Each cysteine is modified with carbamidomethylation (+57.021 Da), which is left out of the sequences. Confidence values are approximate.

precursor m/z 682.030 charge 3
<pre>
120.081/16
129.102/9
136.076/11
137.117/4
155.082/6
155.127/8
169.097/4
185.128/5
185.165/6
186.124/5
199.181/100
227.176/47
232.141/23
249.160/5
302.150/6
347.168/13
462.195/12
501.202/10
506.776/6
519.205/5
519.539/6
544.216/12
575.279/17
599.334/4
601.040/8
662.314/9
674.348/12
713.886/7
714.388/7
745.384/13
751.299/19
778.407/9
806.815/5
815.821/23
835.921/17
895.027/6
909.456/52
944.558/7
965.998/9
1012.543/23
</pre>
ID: LLFDETQGKPAVAVIDN(deam)GR
Chance of being right: 99%
Alternatives: none
Modifications: deamidation on N17
Chemical formula: C90H146N24O30
Intensity explained: 70%
Protein: Structural maintenance of chromosomes flexible hinge domain-containing protein 1 (SMCHD1, A6NHR9)
Species: Homo sapiens
Measured neutral mass: 2043.068 Da
Order not fixed by the main ion series: T6-Q7, G8-K9, P10-V12, G18-R19
Assigned peaks: y2 (232.14) | y3 (347.17) | y4 (462.20) | y5 (575.28) | y6 (674.35) | y7 (745.38) | y10 (1012.54) | y10^2 (506.78) | y12^2 (599.33) | y14^2 (713.89) | y15^2 (778.41) | y16^2 (835.92) | y17^2 (909.46) | y18^2 (966.00) | b2 (227.18) | a2 (199.18) | PA internal (169.10) | GK internal (186.12) | imm F (120.08) | y14^2 isotope (714.39)

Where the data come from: The sample originates from Homo sapiens. Digestion: trypsin. The fragmentation method was HCD.